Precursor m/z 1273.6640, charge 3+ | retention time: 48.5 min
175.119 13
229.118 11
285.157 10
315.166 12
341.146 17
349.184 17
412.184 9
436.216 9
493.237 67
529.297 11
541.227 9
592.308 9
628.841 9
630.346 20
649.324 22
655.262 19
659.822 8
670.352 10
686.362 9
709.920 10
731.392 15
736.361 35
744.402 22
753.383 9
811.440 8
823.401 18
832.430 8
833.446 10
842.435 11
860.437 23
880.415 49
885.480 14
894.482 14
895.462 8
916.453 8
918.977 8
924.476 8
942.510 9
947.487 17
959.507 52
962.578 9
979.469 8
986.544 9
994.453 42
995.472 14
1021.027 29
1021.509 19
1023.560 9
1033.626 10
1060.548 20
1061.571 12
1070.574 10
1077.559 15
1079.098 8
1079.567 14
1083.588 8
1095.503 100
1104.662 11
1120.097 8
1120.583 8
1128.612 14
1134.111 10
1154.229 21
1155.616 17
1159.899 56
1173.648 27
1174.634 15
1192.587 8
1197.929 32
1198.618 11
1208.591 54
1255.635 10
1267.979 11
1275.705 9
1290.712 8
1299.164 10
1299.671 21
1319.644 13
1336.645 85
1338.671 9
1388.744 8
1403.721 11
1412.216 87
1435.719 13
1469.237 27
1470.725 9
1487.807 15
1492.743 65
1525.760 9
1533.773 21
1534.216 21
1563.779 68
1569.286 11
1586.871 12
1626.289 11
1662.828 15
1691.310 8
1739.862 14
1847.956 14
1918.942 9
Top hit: VSSDKLTEVTLTNVVNSLAGQVAGVQITNGSSGVGSSSR
Probability correct: 0.99
Molecular formula: C158H272N48O61
Monoisotopic mass: 3817.9658 Da
Matched intensity: 59%
Bonds covered: 29 of 38
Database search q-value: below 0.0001
Protein match: TonB-dependent receptor plug (Celly_1371, F0RHT4)
Location: 124-162
Taxon: Cellulophaga lytica
Precursor neutral mass: 3817.970 Da
Labelled peaks:
175.119 → y1+
229.118 → int(EV)
285.157 → int(GQV)
315.166 → int(TNV)
349.184 → y3+
436.216 → y4+
493.237 → y5+
592.308 → y6+
628.841 → b12-H2O++
630.346 → b6+
649.324 → y7+
659.822 → y14-H2O++
686.362 → b13-NH3++
731.392 → b7+
736.361 → y8+
744.402 → b14++
823.401 → y9+
842.435 → b8-H2O+
860.437 → b8+
880.415 → y10+
885.480 → b17-H2O++
894.482 → b17++
924.476 → y20++
942.510 → b18-NH3++
959.507 → b9+
986.544 → b19++
994.453 → y11+
1060.548 → b10+
1070.574 → b21-NH3++
1095.503 → y12+
1120.097 → b22-NH3++
1128.612 → b22++
1155.616 → b11-H2O+
1173.648 → b11+
1208.591 → y13+
1267.979 → precursor-NH3+++
1319.644 → y14-NH3+
1336.645 → y14+
1388.744 → b13+
1435.719 → y15+
1487.807 → b14+
1492.743 → y16+
1563.779 → y17+
1586.871 → b15+
1662.828 → y18+
1847.956 → y20+
1918.942 → y21+

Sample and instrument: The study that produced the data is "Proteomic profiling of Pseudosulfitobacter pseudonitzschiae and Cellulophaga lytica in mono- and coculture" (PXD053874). The study covers Cellulophaga lytica and Pseudosulfitobacter pseudonitzschiae. Conditions of this sample: material: cells from agar colonies; medium: RMAR agar (1.2% agar). Peptides were generated by digestion with trypsin. Tandem mass spectra were obtained on Orbitrap Exploris 480 by means of HCD fragmentation.